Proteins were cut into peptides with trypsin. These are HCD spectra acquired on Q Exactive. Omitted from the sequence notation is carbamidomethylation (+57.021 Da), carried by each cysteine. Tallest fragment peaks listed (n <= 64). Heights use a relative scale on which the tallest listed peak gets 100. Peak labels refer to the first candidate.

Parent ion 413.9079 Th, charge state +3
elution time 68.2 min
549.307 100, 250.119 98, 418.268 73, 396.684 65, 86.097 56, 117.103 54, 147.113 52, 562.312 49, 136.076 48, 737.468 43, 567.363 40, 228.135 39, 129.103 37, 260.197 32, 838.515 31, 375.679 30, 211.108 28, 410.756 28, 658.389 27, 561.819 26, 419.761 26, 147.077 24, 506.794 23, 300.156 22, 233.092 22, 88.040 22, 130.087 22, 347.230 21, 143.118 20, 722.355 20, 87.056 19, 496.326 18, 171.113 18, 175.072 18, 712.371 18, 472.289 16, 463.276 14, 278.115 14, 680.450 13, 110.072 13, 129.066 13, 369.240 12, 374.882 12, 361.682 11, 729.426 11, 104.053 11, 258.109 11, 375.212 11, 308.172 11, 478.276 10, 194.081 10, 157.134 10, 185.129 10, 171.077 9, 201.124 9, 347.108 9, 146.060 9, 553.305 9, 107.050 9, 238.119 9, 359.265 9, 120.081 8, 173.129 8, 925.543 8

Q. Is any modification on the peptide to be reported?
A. No, nothing to report.

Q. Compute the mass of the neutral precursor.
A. Take the m/z, subtract 1.00728, multiply what remains by 3, and you get 1238.702 Da.

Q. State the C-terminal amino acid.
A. Lysine [K].

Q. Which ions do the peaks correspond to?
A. {"86.097": "immonium L/I", "110.072": "immonium H", "129.103": "y1-H2O", "130.087": "y1-NH3", "147.113": "y1", "211.108": "b2-NH3", "228.135": "b2", "260.197": "y2", "308.172": "internal AHV", "359.265": "y3", "369.240": "y7++", "410.756": "y8-H2O++", "419.761": "y8++", "463.276": "y9++", "496.326": "y4", "506.794": "y10++", "561.819": "y11-H2O++", "562.312": "y11-NH3++", "567.363": "y5", "680.450": "y6", "737.468": "y7", "838.515": "y8", "925.543": "y9"}

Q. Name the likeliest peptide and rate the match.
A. VQSSTGLAHVLK
Estimated confidence: near certain, 99%
Further peaks fit a co-eluting peptide: NYMASLK, 2+, precursor 413.71. Ions: b2 278.115, y3 347.230, y4 418.268, y5 549.307, y6 712.371